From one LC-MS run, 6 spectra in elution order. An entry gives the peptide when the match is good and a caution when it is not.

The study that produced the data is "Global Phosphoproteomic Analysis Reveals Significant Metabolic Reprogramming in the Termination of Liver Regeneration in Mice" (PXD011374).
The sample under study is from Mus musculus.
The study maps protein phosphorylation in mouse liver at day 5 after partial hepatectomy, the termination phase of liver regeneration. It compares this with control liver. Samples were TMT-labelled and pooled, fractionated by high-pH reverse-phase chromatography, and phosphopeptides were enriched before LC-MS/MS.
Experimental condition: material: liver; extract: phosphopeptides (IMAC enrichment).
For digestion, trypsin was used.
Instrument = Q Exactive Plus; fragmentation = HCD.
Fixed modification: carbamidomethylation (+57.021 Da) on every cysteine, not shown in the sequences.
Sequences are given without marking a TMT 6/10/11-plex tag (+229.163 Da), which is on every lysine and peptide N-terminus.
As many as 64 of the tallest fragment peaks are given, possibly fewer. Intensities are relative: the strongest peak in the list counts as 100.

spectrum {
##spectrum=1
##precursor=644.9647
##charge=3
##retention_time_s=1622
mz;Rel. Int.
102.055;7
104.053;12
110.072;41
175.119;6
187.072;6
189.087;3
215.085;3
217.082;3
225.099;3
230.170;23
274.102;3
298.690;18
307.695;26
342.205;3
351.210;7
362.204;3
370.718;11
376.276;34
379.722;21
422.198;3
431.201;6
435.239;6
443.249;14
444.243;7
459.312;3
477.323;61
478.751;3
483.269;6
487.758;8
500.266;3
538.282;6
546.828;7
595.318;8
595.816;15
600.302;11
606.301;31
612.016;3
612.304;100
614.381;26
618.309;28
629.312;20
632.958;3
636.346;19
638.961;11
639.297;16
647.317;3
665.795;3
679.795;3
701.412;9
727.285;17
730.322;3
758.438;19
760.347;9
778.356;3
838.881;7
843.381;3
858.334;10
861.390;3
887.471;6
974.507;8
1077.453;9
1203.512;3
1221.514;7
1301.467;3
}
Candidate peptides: {"SGS[Phospho]GEMTSEGSHTK": "toss-up", "S[Phospho]GSGEMTSEGSHTK": "toss-up"}
What each peak is (first sequence):
  102.055 E immonium
  104.053 M immonium
  110.072 H immonium
  187.072 internal GE
  189.087 internal TS
  217.082 internal SE
  225.099 internal SH
  230.170 intact tag
  274.102 internal SEG
  298.690 y3-H2O++
  307.695 y3++
  342.205 y4-H2O++
  351.210 y4++
  370.718 y5-H2O++
  376.276 y1
  379.722 y5++
  435.239 y6-H2O++
  443.249 b3-H3PO4
  444.243 y6++
  459.312 y2-H2O
  477.323 y2
  478.751 y7-H2O++
  487.758 y7++
  500.266 b4-H3PO4
  538.282 y8++
  612.304 prec-H3PO4+++
  614.381 y3
  629.312 b5-H3PO4
  638.961 prec-H2O+++
  639.297 prec-H2O+++ 13C
  679.795 b12-H3PO4++
  701.412 y4
  727.285 b5
  730.322 b13-H3PO4++
  758.438 y5
  760.347 b6-H3PO4
  861.390 b7-H3PO4
  887.471 y6
  974.507 y7
  1221.514 b11-H3PO4

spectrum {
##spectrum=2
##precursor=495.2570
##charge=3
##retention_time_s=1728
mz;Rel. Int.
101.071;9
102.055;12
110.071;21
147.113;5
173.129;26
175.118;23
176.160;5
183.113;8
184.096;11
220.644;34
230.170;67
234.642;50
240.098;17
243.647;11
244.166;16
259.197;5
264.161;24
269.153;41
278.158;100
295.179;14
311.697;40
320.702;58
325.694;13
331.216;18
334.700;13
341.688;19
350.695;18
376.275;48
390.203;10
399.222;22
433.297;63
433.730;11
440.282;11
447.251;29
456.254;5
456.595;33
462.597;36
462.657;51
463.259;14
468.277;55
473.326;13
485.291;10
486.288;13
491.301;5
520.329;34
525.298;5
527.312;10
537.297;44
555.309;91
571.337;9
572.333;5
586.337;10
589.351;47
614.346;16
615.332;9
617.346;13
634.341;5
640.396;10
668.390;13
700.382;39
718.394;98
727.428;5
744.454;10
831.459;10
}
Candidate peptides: {"THSIES[Phospho]SGK": "very likely"}
What each peak is:
  102.055 E immonium
  110.071 H immonium
  230.170 intact tag
  234.642 b2++
  269.153 b3-H2O++
  278.158 b3++
  295.179 y4-H3PO4++
  325.694 b4-H2O++
  331.216 b1
  334.700 b4++
  376.275 y1
  399.222 b5++
  433.297 y2
  433.730 b6-H3PO4++
  440.282 a2
  462.597 prec-H3PO4+++
  468.277 b2
  520.329 y3
  527.312 a3
  537.297 b3-H2O
  555.309 b3
  589.351 y4-H3PO4
  640.396 a4
  668.390 b4
  718.394 y5-H3PO4

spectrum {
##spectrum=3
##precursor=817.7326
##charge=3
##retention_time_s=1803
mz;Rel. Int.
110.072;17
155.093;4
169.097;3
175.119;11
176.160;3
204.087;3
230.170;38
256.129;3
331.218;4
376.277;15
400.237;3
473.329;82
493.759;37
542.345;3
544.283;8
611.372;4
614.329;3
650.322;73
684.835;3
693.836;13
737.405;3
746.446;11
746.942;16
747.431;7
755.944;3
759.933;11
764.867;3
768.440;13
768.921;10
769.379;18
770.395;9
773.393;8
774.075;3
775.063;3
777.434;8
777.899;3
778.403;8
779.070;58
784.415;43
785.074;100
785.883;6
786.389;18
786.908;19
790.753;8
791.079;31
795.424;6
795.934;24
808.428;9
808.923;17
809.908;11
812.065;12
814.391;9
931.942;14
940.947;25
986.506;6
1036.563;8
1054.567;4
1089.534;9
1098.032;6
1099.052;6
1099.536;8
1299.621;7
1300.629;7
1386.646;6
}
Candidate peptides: {"TASRPEDTPDSPSGPSS[Phospho]PK": "very likely", "TASRPEDTPDSPSGPS[Phospho]SPK": "long shot"}
What each peak is (first sequence):
  230.170 intact tag
  331.218 b1
  376.277 y1
  473.329 y2
  493.759 b7++
  542.345 y3-H3PO4
  544.283 b8++
  650.322 b10++
  684.835 b11-H2O++
  693.836 b11++
  785.074 prec-H3PO4+++
  785.883 b13++
  812.065 prec-NH3+++
  814.391 b14++
  940.947 b17-H3PO4++
  986.506 b7
  1054.567 y9-H3PO4
  1299.621 b10
  1300.629 b10 13C

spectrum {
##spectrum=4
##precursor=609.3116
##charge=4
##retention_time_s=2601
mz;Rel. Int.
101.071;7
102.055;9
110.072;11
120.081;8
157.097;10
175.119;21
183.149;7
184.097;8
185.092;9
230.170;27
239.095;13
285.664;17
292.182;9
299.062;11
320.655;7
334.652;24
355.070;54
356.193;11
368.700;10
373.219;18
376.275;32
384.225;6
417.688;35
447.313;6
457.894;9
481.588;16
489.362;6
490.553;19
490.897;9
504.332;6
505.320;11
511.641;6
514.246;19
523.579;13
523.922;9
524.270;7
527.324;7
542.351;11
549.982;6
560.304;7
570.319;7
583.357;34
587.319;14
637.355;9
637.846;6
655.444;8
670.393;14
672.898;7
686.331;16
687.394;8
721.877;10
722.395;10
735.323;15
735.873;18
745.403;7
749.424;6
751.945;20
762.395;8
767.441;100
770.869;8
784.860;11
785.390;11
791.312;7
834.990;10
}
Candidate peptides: {"DRS[Phospho]PS[Phospho]PLRGNVVPSPLPTR": "near certain"}
What each peak is:
  157.097 internal PS-CO
  175.119 y1
  185.092 internal PS
  230.170 intact tag
  285.664 b3-H3PO4++
  292.182 y5++
  334.652 b3++
  356.193 y3-NH3
  373.219 y3
  384.225 y7++
  417.688 b5-H3PO4++
  490.553 b10+++
  523.579 b11+++
  570.319 b3-H3PO4
  583.357 y5
  670.393 y6
  735.323 b10++
  735.873 b11-H3PO4++
  749.424 y7-H2O
  751.945 y14++
  767.441 y7
  784.860 b11++
  834.990 y16-H3PO4++

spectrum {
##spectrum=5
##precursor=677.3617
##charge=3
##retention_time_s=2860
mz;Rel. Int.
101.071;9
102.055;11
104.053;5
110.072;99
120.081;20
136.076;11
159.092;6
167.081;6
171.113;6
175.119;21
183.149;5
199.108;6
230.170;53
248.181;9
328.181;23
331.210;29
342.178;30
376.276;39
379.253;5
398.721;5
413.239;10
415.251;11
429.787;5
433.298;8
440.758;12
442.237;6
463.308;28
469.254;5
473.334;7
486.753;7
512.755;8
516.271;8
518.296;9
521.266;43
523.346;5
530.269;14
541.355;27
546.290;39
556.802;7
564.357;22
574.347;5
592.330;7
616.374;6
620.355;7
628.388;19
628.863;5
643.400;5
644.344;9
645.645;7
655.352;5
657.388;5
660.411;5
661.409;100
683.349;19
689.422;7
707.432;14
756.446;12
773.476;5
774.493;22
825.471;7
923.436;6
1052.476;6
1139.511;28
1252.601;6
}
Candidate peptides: {"TPLSQS[Phospho]M[Oxidation]SVLPTSK": "near certain"}
What each peak is:
  101.071 Q immonium
  104.053 M immonium
  230.170 intact tag
  331.210 y4++
  376.276 y1
  463.308 y2
  523.346 b3-H2O
  541.355 b3
  564.357 y3
  628.388 b4
  643.400 y4-H2O
  661.409 y4
  756.446 b5
  774.493 y5
  825.471 b6-H3PO4
  923.436 b6
  1052.476 b7-H2O
  1139.511 b8-H2O

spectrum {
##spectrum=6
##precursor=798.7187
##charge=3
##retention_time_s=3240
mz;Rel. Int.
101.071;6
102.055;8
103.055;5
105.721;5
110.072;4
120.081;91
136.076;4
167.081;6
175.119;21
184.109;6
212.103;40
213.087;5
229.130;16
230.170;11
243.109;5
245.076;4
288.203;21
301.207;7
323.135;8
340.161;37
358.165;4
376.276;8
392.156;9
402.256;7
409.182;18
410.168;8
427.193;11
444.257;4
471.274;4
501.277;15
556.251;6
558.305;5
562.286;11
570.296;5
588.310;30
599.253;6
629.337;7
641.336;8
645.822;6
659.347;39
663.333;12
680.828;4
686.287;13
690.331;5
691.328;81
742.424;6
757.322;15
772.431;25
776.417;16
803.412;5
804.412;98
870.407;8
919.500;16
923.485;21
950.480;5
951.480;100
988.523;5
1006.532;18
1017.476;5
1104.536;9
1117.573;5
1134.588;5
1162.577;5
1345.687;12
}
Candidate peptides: {"ATCELFPNQSFLASGSS[Phospho]IR": "likely", "ATCELFPNQSFLASGS[Phospho]SIR": "long shot"}
What each peak is (first sequence):
  101.071 Q immonium
  102.055 E immonium
  120.081 F immonium
  175.119 y1
  184.109 internal PN-CO
  212.103 internal PN
  230.170 intact tag
  243.109 internal NQ
  288.203 y2
  301.207 b1
  340.161 internal PNQ
  402.256 b2
  427.193 y8-NH3++
  444.257 y4-H3PO4
  501.277 y5-H3PO4
  562.286 b3
  588.310 y6-H3PO4
  599.253 y5
  659.347 y7-H3PO4
  663.333 a4
  686.287 y6
  691.328 b4
  757.322 y7
  772.431 y8-H3PO4
  776.417 a5
  804.412 b5
  870.407 y8
  919.500 y9-H3PO4
  923.485 a6
  951.480 b6
  1006.532 y10-H3PO4
  1017.476 y9
  1134.588 y11-H3PO4
  1162.577 b8
  1345.687 y13-H3PO4